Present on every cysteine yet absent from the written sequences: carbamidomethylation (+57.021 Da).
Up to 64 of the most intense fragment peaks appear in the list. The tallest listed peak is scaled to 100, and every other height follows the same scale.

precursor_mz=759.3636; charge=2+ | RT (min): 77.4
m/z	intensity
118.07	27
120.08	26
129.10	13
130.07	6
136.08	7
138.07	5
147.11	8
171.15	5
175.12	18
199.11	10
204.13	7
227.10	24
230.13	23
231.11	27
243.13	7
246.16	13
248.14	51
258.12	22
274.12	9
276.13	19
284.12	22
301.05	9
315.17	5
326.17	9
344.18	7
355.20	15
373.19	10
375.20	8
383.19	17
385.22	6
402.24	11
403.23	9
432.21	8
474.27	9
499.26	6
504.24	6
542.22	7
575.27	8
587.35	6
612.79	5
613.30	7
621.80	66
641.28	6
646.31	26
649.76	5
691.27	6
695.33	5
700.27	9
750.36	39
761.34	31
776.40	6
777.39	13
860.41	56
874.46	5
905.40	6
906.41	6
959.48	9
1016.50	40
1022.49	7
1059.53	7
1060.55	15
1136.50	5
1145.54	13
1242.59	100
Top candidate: QFPEGVVDAAEEAR (prob. 0.99)
Mods: none
Theoretical neutral mass: 1516.7158 Da
Cleavages seen: 13 of 13
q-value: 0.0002
Precursor neutral mass: 1516.713 Da
Interpreted peaks: 1242.59 is y12, 621.80 is y12^2, 860.41 is y8, 248.14 is a2, 1016.50 is y10, 750.36 is prec-H2O^2, 761.34 is y7, 120.08 is imm(F), 646.31 is y6, 227.10 is int. PE, 284.12 is int. PEG, 258.12 is b2-H2O, 276.13 is b2, 175.12 is y1, 383.19 is int. PEGV, 1145.54 is y11, 246.16 is y2, 199.11 is int. PE-CO, 373.19 is b3, 959.48 is y9, 375.20 is y3, 575.27 is y5, 542.22 is b5-NH3, 613.30 is y12-H2O^2 M+1, 504.24 is y4, 695.33 is y13^2, 612.79 is y12-H2O^2

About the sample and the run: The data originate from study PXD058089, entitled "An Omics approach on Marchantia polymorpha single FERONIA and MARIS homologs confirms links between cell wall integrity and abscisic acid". The sample material stems from Marchantia polymorpha. Conditions of this sample: run type: fraction series; material: thallus with rhizoids; pooled conditions: Tak-1, Tak-2, Mpfer-1, Mpmri-1; extract: strong cation exchange fractionation; fraction: SCX fraction 6. Proteolysis: trypsin. The instrument in this experiment was Q Exactive Plus; ions were fragmented by HCD.